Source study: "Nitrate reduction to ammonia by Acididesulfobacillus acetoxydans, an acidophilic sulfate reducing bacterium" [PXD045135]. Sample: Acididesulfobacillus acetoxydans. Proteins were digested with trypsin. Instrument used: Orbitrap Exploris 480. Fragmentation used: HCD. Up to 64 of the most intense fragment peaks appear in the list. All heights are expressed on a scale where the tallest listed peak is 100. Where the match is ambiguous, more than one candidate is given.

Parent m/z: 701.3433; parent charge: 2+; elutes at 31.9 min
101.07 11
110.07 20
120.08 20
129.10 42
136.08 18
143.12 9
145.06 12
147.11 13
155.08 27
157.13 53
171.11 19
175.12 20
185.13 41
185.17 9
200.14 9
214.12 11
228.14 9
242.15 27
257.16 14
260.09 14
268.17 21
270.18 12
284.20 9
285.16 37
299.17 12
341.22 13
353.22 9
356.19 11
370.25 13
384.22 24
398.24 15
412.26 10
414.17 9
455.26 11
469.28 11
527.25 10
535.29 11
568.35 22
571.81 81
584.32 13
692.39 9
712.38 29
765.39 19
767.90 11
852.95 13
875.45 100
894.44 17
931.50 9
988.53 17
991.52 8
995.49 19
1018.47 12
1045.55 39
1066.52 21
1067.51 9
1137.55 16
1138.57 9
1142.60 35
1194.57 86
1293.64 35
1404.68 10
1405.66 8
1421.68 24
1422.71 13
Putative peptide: SGDPGIYQYFVR, probability 99%
Precursor mass error: -0.3 ppm | Share of listed intensity explained: 35% | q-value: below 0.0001 | Taxon: Acididesulfobacillus acetoxydans | Neutral mass: 1400.672 Da | Order not fixed by the main ion series: S1-G2, Y9-V11
Peak assignments:
y_1: 175.12
y_4: 584.32
y_5: 712.38
y_6: 875.45
y_7: 988.53
y_8: 1045.55
y_9: 1142.60
y_9²⁺: 571.81
b_2: 145.06
b_3: 260.09
b_5: 414.17
b_6: 527.25
y_2-NH3: 257.16
internal PGI: 268.17
imm Q: 101.07
imm F: 120.08
imm Y: 136.08
Further peaks fit a co-eluting peptide: LAGGVAVIQVGAATETEMKEK [z=3] - y_1 147.11, b_2 185.13, b_3 242.15, b_4 299.17, b_5 398.24, y_4 535.29, b_7 568.35, y_9 1066.52, y_10 1137.55, y_11 1194.57, y_12 1293.64